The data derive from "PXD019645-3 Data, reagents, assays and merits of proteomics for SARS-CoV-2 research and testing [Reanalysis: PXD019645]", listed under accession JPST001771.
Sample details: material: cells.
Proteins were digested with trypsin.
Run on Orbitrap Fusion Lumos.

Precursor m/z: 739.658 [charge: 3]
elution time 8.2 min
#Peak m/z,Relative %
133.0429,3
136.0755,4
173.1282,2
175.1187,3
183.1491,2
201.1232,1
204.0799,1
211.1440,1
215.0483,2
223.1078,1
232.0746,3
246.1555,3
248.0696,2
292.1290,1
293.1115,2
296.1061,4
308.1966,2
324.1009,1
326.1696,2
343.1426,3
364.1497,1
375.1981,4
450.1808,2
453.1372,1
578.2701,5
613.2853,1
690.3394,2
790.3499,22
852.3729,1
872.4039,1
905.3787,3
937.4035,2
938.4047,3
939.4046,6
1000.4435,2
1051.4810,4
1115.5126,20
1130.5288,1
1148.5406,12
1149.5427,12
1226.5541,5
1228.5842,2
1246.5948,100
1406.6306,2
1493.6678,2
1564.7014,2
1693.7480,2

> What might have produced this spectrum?
#1 ISC(+57.02)YEASYQPLDPDKC(+57.02)DR (prob. 99%)

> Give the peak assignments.
175.1187	y1
450.1808	y3
578.2701	y4
790.3499	y6
905.3787	y7
1115.5126	y9
1406.6306	y11
1493.6678	y12
1564.7014	y13
1693.7480	y14
201.1232	b2
1000.4435	y8-H2O
1226.5541	y10-NH3
613.2853	y10-H2O++
343.1426	b3-H2O
173.1282	a2
326.1696	PLD internal
364.1497	YEA internal
133.0429	immonium C(cam)
136.0755	immonium Y

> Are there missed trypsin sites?
The chain stayed uncut after K15, which makes 1.

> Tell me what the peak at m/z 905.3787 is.
m/z 905.3787 corresponds to y7, i.e. the last 7 residues (DPDKCDR), charge 1+.